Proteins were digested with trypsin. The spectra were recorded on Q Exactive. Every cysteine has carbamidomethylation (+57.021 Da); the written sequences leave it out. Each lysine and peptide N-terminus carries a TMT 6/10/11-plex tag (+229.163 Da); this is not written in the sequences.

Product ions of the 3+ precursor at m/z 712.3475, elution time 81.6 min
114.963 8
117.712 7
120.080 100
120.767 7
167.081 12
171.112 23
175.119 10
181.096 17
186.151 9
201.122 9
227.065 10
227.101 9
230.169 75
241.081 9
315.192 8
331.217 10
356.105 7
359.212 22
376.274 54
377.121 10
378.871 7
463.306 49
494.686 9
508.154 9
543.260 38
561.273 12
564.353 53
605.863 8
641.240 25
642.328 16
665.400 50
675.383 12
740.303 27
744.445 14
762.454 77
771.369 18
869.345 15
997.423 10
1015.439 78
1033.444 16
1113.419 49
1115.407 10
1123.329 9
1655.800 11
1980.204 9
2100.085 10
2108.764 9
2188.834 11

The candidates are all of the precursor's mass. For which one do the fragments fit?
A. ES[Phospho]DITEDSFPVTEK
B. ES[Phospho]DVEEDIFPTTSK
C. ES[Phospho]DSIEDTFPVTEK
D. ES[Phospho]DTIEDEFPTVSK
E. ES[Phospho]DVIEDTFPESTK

B
Totals of matched b and y ions: 3 for A, 10 for B, 3 for C, 4 for D and 5 for E.

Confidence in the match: 99%
Fragment annotation:
F immonium	120.080
whole tag	230.169
a1	331.217
b1	359.212
y1	376.274
y2	463.306
b3-H3PO4	543.260
y3	564.353
b3	641.240
b4-H3PO4	642.328
y4	665.400
b4	740.303
y5-H2O	744.445
y5	762.454
b5-H3PO4	771.369
b5	869.345
b7-H3PO4	1015.439
b7	1113.419